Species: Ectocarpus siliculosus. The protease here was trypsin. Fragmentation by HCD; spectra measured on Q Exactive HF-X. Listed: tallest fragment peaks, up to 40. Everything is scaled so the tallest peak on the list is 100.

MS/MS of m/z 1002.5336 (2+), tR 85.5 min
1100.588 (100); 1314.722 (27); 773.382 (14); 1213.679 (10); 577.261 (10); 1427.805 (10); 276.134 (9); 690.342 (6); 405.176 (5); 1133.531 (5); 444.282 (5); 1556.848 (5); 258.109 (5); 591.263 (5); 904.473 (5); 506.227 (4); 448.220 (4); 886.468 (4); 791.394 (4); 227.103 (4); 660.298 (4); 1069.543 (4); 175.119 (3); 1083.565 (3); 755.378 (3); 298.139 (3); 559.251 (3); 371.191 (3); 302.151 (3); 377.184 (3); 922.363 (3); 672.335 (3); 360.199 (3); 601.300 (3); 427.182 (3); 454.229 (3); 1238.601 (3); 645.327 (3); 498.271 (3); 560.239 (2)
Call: ATFQEITIPVTLVC(pam)AGNR (confidence 50%)
Ion assignments:
b10: 1100.588
b12: 1314.722
b7-H2O: 773.382
y11: 1213.679
b5: 577.261
y13: 1427.805
int. FQ: 276.134
b6: 690.342
int. FQE: 405.176
y14: 1556.848
int. QE: 258.109
y5: 591.263
b8: 904.473
int. TFQE: 506.227
b4: 448.220
b8-H2O: 886.468
b7: 791.394
y1: 175.119
b10-NH3: 1083.565
b5-H2O: 559.251
int. QEI: 371.191
b3-H2O: 302.151
int. TFQ: 377.184
b6-H2O: 672.335
b5-NH3: 560.239